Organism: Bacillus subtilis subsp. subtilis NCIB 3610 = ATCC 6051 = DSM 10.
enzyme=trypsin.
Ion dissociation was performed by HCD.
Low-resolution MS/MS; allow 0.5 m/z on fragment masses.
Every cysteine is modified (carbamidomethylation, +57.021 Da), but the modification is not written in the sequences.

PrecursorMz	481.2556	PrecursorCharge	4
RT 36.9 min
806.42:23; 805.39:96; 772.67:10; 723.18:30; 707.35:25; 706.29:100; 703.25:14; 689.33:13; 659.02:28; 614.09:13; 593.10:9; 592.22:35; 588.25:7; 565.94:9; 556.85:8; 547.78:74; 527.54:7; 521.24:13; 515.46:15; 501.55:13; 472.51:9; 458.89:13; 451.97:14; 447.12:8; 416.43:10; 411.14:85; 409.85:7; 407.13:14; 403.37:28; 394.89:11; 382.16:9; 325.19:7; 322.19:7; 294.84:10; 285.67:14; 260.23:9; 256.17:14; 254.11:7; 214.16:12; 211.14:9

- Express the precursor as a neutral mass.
  The neutral mass is 1920.993 Da, from (m/z − 1.00728) × 4.

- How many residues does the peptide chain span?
  The peptide has 16 residues.

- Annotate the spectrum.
    322.19 y2
  703.25 y5
  416.43 y6(2+)
  451.97 y7(2+)
  501.55 y8(2+)
  565.94 y9(2+)
  723.18 y11(2+)
  772.67 y12(2+)
  515.46 y12(3+)
  547.78 y13(3+)
  556.85 y9-H2O(2+)
  254.11 a3
  294.84 y4(2+) or b6-H2O(2+)
  659.02 y10(2+) or b12-H2O(2+)

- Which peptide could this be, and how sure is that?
  [Gln->pyro-Glu]-QAVPVKWEVAKDEHFR
P(correct): 0.99

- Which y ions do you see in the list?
  y2, y5, y6, y7, y8, y9, y11, y12 and y13.

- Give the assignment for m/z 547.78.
  The peak at m/z 547.78 belongs to y13(3+), i.e. the last 13 residues (PVKWEVAKDEHFR), charge 3+.

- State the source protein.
  Alkaline phosphatase D (phoD, P42251), residues 98 to 113.

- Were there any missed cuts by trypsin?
  Uncut after K6 and K11; total 2.